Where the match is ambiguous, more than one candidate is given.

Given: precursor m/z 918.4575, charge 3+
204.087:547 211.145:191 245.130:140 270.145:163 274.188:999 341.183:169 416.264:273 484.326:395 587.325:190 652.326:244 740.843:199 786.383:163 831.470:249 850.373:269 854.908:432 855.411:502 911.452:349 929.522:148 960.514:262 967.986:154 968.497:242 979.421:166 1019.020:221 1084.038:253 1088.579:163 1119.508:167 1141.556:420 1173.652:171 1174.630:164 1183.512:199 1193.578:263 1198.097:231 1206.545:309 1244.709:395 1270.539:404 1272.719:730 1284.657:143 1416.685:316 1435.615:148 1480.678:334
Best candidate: VSTAIDMTLIGNSFPPSSGEFRGDVR
Est. probability: 0.90
Alternative assignments: none close
Modifications: none
Molecular formula: C119H189N33O40S
Calculated mass: 2752.3490 Da
Share of listed intensity explained: 34%
Bonds covered: 8 of 25
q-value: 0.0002
Precursor neutral mass: 2752.351 Da
Order not shown by the fragments: V1-A4, M7-T8, G11-F14, P15-D24, V25-R26
Annotation: 274.19 y2+; 855.41 y16++ isotope; 854.91 y16++; 1141.56 y21++; 911.45 y17++; 1084.04 y20++; 652.33 y12++; 1198.10 y22++; 341.18 b4-H2O+; 270.15 b3-H2O+; 967.99 y18++

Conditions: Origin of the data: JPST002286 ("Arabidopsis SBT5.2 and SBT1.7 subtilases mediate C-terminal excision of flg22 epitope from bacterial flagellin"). Recorded for this sample: organism: Arabidopsis thaliana; strain: Columbia; material: submerged culture medium; genotype: wild type; medium: B5 liquid medium with 1% sucrose; extract: Lys-C/trypsin digest. Digestion: trypsin. The peptide ions were fragmented by HCD; the mass spectrometer was Q Exactive.